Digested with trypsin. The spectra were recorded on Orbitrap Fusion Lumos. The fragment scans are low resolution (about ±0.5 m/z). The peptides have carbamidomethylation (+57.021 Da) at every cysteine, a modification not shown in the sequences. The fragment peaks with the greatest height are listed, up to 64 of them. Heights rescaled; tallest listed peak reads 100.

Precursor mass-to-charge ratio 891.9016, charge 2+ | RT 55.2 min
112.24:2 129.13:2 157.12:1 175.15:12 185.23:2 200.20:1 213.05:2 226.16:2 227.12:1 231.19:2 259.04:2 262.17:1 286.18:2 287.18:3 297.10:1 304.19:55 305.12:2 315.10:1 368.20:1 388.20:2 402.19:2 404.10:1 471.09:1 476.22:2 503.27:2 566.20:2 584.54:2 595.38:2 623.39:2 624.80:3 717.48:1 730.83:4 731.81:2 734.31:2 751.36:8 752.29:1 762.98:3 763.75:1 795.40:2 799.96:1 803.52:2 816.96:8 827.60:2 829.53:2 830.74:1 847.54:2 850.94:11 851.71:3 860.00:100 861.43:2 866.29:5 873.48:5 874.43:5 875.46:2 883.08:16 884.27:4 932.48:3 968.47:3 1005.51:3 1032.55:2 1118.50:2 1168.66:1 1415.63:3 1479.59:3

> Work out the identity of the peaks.
m/z 175.15: y1
m/z 304.19: y2
m/z 476.22: y4
m/z 751.36: y6
m/z 866.29: y7
m/z 624.80: y10++
m/z 762.98: y12++
m/z 1479.59: b12
m/z 287.18: y2-NH3
m/z 1005.51: y8-NH3
m/z 1118.50: y9-NH3
m/z 883.08: p-H2O++
m/z 752.29: y6 iso1

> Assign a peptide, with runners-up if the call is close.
{"EEM(+15.99)ELIRDQFGDER": "99%"}

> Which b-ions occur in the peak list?
b12.